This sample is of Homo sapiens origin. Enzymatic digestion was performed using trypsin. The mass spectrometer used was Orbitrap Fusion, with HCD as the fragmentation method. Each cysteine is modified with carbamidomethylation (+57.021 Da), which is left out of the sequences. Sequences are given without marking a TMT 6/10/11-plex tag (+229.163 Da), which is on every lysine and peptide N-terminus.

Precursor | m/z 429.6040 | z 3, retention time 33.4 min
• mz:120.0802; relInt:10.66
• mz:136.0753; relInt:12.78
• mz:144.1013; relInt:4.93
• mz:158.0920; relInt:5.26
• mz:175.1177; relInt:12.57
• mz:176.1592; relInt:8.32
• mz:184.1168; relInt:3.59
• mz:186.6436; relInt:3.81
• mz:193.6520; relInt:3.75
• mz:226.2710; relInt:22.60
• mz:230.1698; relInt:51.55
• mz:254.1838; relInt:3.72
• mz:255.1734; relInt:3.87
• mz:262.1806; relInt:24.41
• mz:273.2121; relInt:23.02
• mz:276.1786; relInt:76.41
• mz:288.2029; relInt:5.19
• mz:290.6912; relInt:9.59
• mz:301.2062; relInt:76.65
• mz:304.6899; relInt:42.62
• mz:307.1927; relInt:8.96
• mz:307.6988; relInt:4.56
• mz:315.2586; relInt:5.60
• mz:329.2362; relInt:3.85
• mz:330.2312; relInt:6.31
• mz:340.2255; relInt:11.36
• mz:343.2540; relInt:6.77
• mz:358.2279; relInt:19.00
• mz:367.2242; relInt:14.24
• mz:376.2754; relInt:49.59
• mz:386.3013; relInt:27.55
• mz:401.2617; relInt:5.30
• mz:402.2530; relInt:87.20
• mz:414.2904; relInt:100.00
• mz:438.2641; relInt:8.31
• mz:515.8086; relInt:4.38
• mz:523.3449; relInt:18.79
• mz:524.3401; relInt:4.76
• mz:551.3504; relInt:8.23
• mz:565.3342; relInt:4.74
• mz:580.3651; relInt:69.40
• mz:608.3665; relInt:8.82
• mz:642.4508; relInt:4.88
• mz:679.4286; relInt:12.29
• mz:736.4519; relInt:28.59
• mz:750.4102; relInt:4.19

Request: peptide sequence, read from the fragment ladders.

Converting the precursor at m/z 429.6040 (3+) to neutral mass gives 1285.790 Da.

y series | from C-terminus | start H2O + H+ (19.018):
y1 376.2754: +357.2576 = K(+229.16)
y2 523.3449: +147.0695 = F
y4 736.4519: +213.1070 = a gap consistent with G + R, or N + V
From the last y ion to the intact peptide (MH+): 550.35 = a gap, not read here

b ladder as read from the N-terminus, with a proton (1.007) as the base:
b1 301.2062: +300.1989 = A with the terminal +229.16
b2 414.2904: +113.0842 = L/I
b3 551.3504: +137.0600 = H

These steps get as far as ALH[gap 213.1070]FK, leaving the gaps open. Read L as L or I.

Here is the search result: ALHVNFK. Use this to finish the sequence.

VN accounts for the 213.1070 gap (calc. 213.111).
Calculated mass 1285.791 Da; observed 1285.790 Da.

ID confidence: 0.90
Assignments: 120.0802 imm(F), 230.1698 cleaved tag, 273.2121 a1, 276.1786 b3^2, 301.2062 b1, 376.2754 y1, 386.3013 a2, 414.2904 b2, 523.3449 y2, 551.3504 b3, 736.4519 y4